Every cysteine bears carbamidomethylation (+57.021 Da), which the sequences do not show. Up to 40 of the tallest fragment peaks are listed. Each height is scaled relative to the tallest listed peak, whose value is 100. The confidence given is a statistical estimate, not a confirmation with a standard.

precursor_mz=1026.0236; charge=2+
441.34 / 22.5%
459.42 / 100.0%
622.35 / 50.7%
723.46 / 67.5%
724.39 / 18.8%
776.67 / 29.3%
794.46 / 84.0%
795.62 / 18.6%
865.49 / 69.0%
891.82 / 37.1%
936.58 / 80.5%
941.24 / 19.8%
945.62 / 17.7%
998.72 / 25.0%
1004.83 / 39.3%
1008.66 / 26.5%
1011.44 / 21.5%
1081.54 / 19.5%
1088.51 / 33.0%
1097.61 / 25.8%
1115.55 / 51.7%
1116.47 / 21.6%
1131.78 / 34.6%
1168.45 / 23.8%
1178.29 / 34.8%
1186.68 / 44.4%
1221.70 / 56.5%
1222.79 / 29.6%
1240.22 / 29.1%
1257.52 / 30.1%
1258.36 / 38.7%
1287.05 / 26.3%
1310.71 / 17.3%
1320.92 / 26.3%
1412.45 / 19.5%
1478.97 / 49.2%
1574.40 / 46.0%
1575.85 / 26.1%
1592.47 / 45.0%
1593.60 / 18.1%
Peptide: VAVSTDGTVDAVAAATYPASGK, 0.99
Modified residues: none | Molecular formula: C88H143N23O33 | Cleavages seen: 12 of 21 | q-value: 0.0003 | Protein: Elongation factor Ts (tsf, A0A154IDG7) | Species: Rhizobium leguminosarum | Neutral mass: 2050.033 Da | Stretches of unproven order: V1-A2, S4-D6, G7-T8, A11-V12, P18-K22
What each peak is: {"y5-H2O or b5-NH3": 441.34, "y5": 459.42, "y6": 622.35, "y7": 723.46, "y7 iso1": 724.39, "y8": 794.46, "y8 iso1": 795.62, "y9": 865.49, "y19²⁺": 891.82, "y10": 936.58, "y20²⁺": 941.24, "b10": 945.62, "b12-H2O": 1097.61, "b12": 1115.55, "b12 iso1": 1116.47, "b13": 1186.68, "y13": 1221.70, "y13 iso1": 1222.79, "b15-H2O": 1310.71, "y14": 1320.92, "y16": 1478.97, "y17-H2O": 1575.85}

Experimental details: Recorded for this sample: material: root nodule bacteroids. Digested with trypsin. The instrument was LTQ Orbitrap, and the fragmentation method was CID. Fragments were measured at unit resolution, so match them within 0.5 m/z.